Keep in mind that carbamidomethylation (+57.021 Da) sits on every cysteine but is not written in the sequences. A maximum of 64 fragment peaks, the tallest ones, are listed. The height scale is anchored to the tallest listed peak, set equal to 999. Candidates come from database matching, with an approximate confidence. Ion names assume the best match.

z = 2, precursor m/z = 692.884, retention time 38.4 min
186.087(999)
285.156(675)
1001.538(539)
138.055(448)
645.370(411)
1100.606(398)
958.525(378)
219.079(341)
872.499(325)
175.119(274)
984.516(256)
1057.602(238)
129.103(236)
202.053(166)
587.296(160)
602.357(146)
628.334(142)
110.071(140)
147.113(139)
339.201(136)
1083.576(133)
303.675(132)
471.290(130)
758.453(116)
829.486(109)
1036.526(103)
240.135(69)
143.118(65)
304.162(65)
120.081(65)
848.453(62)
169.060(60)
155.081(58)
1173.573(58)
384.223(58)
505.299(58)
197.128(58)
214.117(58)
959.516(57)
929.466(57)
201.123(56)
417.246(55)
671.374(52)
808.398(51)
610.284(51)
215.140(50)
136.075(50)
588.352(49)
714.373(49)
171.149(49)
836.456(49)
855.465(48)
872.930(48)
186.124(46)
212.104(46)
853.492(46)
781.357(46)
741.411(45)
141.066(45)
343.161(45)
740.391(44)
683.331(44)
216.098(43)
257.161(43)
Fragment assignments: 175.119: y1 +R | 304.162: y2 +E | 417.246: y3 +L | 588.352: y4 +K(carb) | 645.370: y5 +G | 758.453: y6 +L | 872.499: y7 +N | 1001.538: y8 +E | 1100.606: y9 +V | 186.087: b2 +AN | 285.156: b3 +V | 384.223: b4 +V | 740.391: b7 +ENL | 855.465: y7-NH3 | 984.516: y8-NH3 | 1083.576: y9-NH3 | 169.060: b2-NH3 | 610.284: b6-NH3 | 257.161: a3 | 186.124: internal-NV-CO | 214.117: internal-NV | 343.161: internal-VEN
Likeliest peptide: ANVVENLGK(carb)LER
Reliability: 0.90
Other possibilities: nothing close
PTMs: carbamylation on K9
Bonds covered: 10 of 11
Measured neutral mass: 1383.753 Da

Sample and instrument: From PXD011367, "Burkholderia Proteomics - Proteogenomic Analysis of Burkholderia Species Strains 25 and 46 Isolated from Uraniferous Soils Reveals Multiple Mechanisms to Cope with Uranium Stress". Biological source: Burkholderia sp. H5.7(2011). Sample conditions: strain: SRS-46; genome: SAMN08567954; material: cells; treatment: uranyl nitrate; dose: 1000 µM uranium; time: 1 day; medium: 4 M medium with 0.04% yeast extract. Protease: trypsin. Measurements were performed with Q Exactive as the instrument.